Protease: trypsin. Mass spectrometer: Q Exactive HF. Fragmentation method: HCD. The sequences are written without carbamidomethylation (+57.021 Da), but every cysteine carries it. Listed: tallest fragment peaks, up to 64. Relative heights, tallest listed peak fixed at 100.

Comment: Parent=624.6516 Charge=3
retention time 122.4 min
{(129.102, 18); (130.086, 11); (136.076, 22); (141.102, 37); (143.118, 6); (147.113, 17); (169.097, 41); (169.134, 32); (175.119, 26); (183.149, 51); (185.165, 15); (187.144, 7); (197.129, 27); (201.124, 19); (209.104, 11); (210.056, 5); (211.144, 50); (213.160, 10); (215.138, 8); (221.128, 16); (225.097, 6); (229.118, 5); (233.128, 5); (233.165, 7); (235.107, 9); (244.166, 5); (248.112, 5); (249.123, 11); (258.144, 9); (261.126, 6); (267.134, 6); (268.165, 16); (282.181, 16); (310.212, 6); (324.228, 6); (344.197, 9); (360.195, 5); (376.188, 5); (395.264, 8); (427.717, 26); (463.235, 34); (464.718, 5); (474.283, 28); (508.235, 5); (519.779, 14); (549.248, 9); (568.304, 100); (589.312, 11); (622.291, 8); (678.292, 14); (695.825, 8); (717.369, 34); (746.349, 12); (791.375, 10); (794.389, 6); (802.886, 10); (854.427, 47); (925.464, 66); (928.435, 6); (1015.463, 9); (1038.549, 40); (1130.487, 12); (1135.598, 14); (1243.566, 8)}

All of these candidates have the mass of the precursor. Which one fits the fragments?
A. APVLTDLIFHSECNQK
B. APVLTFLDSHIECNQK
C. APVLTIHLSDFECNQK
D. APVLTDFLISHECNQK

Choice B (APVLTFLDSHIECNQK). Looking at matched b and y ions, we get 8 for A, 16 for B, 8 for C and 10 for D.

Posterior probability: 99%
Peak annotations: 129.102 = y1-H2O+, 130.086 = y1-NH3+, 141.102 = a2+, 147.113 = y1+, 169.097 = b2+, 258.144 = y2-NH3+, 268.165 = b3+, 310.212 = PVL internal, 376.188 = FLD internal, 464.718 = y7++, 508.235 = y8++, 549.248 = y4+, 622.291 = y10++, 678.292 = y5+, 695.825 = y11++, 746.349 = y12++, 791.375 = y6+, 794.389 = y13-NH3++, 802.886 = y13++, 854.427 = b15-H2O++, 928.435 = y7+, 1015.463 = y8+, 1130.487 = y9+, 1243.566 = y10+